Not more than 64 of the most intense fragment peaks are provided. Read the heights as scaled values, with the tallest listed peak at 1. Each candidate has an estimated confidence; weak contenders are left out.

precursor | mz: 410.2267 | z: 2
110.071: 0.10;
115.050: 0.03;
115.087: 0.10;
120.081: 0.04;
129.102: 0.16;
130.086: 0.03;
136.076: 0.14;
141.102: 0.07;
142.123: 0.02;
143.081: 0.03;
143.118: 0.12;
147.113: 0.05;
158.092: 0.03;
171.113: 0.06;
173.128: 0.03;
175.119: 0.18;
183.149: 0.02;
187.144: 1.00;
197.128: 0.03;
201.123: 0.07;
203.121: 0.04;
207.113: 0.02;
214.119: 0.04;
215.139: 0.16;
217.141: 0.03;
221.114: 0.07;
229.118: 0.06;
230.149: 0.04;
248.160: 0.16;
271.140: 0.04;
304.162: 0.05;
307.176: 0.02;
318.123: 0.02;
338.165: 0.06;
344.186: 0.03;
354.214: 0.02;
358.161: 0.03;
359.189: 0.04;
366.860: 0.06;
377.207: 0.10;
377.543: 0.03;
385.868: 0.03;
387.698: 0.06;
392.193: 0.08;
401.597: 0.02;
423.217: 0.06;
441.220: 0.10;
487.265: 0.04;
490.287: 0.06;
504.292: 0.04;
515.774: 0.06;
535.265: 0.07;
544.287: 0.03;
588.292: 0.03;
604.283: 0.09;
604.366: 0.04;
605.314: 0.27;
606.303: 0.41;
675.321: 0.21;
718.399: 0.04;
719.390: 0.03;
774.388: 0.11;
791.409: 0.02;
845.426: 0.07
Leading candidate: TLDLETK (near certain, 99%)
Precursor mass error: +0.4 ppm
Matched intensity: 39%
Backbone bonds with an ion: 5 of 6
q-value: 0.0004
Protein: Uncharacterized protein (A0A0F7SVN5)
Precursor neutral mass: 818.439 Da
Residues whose order the peaks leave open: L4-E5
Assignments:
110.071: 0.10 unknown;
115.050: 0.03 unknown;
115.087: 0.10 unknown;
120.081: 0.04 unknown;
129.102: 0.16 y1-H2O;
130.086: 0.03 y1-NH3;
136.076: 0.14 unknown;
141.102: 0.07 unknown;
142.123: 0.02 unknown;
143.081: 0.03 unknown;
143.118: 0.12 unknown;
147.113: 0.05 y1;
158.092: 0.03 unknown;
171.113: 0.06 unknown;
173.128: 0.03 unknown;
175.119: 0.18 unknown;
183.149: 0.02 unknown;
187.144: 1.00 a2;
197.128: 0.03 b2-H2O;
201.123: 0.07 unknown;
203.121: 0.04 unknown;
207.113: 0.02 unknown;
214.119: 0.04 unknown;
215.139: 0.16 b2;
217.141: 0.03 unknown;
221.114: 0.07 unknown;
229.118: 0.06 unknown;
230.149: 0.04 y2-H2O;
248.160: 0.16 y2;
271.140: 0.04 unknown;
304.162: 0.05 unknown;
307.176: 0.02 unknown;
318.123: 0.02 unknown;
338.165: 0.06 unknown;
344.186: 0.03 unknown;
354.214: 0.02 unknown;
358.161: 0.03 int(DLE);
359.189: 0.04 y3-H2O;
366.860: 0.06 unknown;
377.207: 0.10 unknown;
377.543: 0.03 unknown;
385.868: 0.03 unknown;
387.698: 0.06 unknown;
392.193: 0.08 unknown;
401.597: 0.02 unknown;
423.217: 0.06 unknown;
441.220: 0.10 unknown;
487.265: 0.04 unknown;
490.287: 0.06 y4;
504.292: 0.04 unknown;
515.774: 0.06 unknown;
535.265: 0.07 unknown;
544.287: 0.03 unknown;
588.292: 0.03 y5-NH3;
604.283: 0.09 unknown;
604.366: 0.04 unknown;
605.314: 0.27 y5;
606.303: 0.41 unknown;
675.321: 0.21 unknown;
718.399: 0.04 y6;
719.390: 0.03 unknown;
774.388: 0.11 unknown;
791.409: 0.02 unknown;
845.426: 0.07 unknown

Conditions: The specimen is from Phaffia rhodozyma. The sample: strain: CBS 6938; genotype: wild type; material: cells; time: 12 h culture; extract: K-ε-GG ubiquitin remnant peptide enrichment. Proteins were digested with trypsin. Fragmentation by HCD; spectra measured on Q Exactive HF-X.